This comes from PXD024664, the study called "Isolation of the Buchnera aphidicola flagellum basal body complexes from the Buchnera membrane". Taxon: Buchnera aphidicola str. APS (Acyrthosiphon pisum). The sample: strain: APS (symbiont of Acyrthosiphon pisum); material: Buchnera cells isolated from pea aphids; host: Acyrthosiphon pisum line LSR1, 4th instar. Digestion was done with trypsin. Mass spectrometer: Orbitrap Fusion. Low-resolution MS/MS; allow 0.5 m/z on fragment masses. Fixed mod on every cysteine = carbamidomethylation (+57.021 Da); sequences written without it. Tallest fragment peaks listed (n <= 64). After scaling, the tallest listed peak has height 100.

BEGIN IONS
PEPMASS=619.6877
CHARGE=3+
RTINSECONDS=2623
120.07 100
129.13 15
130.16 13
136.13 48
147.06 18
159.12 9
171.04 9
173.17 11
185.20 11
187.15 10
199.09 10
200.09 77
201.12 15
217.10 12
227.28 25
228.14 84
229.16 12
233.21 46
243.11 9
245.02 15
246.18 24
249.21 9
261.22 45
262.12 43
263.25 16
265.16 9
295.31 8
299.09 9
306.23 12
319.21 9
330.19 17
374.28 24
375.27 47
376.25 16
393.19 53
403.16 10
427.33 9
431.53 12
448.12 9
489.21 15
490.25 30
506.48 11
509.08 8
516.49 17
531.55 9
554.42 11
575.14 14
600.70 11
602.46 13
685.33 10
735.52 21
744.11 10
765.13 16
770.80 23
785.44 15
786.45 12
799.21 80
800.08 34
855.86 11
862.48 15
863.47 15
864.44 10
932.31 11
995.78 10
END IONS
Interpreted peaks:
ion	m/z
y1	147.06
y8	862.48
y14^2	770.80
y15^2	799.21
b2	261.22
b9	995.78
y1-H2O	129.13
a2	233.21
b2-H2O or y2-NH3	243.11
y4 or y12^3	448.12
y16^2 or b16^2	855.86
imm. F	120.07
Suggested sequence: FIGPTRPLIPMVSGMLK
Match confidence: secure, 98%
PTMs: none | Chemical formula: C86H145N21O20S2 | Calculated monoisotopic mass: 1856.0416 Da | Share of listed intensity explained: 28% | Neutral mass: 1856.041 Da | Order not fixed by the main ion series: F1-I2, P4-I9, P10-L16